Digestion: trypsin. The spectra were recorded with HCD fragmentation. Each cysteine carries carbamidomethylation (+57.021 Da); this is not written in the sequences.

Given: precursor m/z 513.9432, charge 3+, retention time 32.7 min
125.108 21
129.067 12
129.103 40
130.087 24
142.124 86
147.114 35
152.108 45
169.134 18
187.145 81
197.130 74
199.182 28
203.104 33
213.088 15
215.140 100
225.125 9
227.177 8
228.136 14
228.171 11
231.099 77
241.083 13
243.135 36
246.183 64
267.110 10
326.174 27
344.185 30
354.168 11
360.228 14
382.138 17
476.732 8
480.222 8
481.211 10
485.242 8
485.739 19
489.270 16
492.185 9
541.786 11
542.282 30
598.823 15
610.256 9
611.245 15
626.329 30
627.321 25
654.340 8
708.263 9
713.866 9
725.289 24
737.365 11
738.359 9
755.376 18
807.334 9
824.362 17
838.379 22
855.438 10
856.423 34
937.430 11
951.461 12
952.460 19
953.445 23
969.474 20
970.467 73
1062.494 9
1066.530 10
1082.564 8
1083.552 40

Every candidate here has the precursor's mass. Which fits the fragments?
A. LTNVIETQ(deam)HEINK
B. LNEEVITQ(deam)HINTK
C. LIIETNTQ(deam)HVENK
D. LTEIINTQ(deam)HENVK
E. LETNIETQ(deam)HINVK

The answer is D. A count of matched b and y ions gives 3 for A, 3 for B, 9 for C, 15 for D and 9 for E.

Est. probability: 98%
Peak annotations: {"y_1-H2O": 129.103, "y_1-NH3": 130.087, "y_1": 147.114, "a_2": 187.145, "b_2-H2O": 197.130, "II-CO internal": 199.182, "TE-CO internal": 203.104, "TE-H2O internal": 213.088, "b_2": 215.140, "EI-H2O internal": 225.125, "II internal": 227.177, "IN internal": 228.136, "y_2-H2O": 228.171, "TE internal": 231.099, "EI internal": 243.135, "y_2": 246.183, "Q(deam)H internal": 267.110, "b_3-H2O": 326.174, "b_3": 344.185, "y_3": 360.228, "y_8-H2O++": 476.732, "HENV internal": 480.222, "y_8++": 485.739, "y_4": 489.270, "y_9++": 542.282, "y_10++": 598.823, "y_5": 626.329, "y_11-H2O++": 654.340, "y_12++": 713.866, "y_6-H2O": 737.365, "y_6": 755.376, "y_7": 856.423, "y_8-H2O": 952.460, "y_8-NH3": 953.445, "y_8": 970.467, "y_9-NH3": 1066.530, "y_9": 1083.552}